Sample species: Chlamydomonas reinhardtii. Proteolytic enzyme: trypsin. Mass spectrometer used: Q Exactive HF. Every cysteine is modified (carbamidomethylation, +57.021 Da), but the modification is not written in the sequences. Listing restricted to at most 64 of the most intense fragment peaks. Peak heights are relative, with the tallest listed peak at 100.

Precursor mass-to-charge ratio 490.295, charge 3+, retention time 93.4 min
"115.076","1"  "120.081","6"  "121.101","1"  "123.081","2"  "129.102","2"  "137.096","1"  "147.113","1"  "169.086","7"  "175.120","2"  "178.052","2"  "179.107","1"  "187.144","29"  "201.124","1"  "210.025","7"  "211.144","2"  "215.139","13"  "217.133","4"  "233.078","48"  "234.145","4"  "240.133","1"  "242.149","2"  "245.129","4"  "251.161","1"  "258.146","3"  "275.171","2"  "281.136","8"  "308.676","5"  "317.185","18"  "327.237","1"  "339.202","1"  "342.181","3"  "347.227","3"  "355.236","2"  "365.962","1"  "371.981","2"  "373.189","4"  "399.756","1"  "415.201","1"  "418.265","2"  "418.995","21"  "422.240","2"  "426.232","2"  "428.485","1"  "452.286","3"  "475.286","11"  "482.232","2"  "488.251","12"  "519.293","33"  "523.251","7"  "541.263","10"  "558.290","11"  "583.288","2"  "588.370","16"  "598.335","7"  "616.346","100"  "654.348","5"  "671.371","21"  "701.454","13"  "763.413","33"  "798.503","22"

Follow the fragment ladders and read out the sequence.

The precursor at m/z 490.295, charge 3+, has a neutral mass of 1467.863 Da.

Stepping through the y ions from the C-terminus, beginning from water plus a proton (19.018):
y1 147.113: +128.095 = K
y2 234.145: +87.032 = S
y3 347.227: +113.082 = L/I
y4 418.265: +71.038 = A
y5 475.286: +57.021 = G
y6 588.370: +113.084 = L/I
y7 701.454: +113.084 = L/I
y8 798.503: +97.049 = P
Gap from the last y ion to MH+: 670.37 = an open gap

b series from the N-terminal end, starting value H+ (1.007):
b2 258.146: +257.139 = a gap consistent with E + K, or R + T
b ion 558.290: +300.144 = an open gap
b ion 671.371: +113.081 = L/I

Combined: [gap 257.139][gap 300.144]LPLLGALSK. These steps give only the mass of each gap. Any L could be I.

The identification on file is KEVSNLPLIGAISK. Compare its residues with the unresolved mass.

- KE: calculated 257.138, observed 257.139
- VSN: calculated 300.143, observed 300.144
Whole peptide: calculated 1467.866 Da, measured 1467.863.

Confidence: very high
Peak annotations: 147.113 = y1; 234.145 = y2; 347.227 = y3; 418.265 = y4; 475.286 = y5; 588.370 = y6; 701.454 = y7; 798.503 = y8; 399.756 = y8²⁺; 258.146 = b2; 558.290 = b5; 671.371 = b6; 129.102 = y1-H2O; 201.124 = y4-NH3²⁺; 240.133 = b2-H2O; 339.202 = b3-H2O; 426.232 = b4-H2O; 541.263 = b5-NH3; 654.348 = b6-NH3; 242.149 = internal IGA; 355.236 = internal LIGA; 452.286 = internal PLIGA
Further peaks fit a co-eluting peptide: TLFPPFQK, charge 2, m/z 489.28; its peaks: 215.139 = b2; 275.171 = y2; 422.240 = y3; 519.293 = y4; 616.346 = y5; 763.413 = y6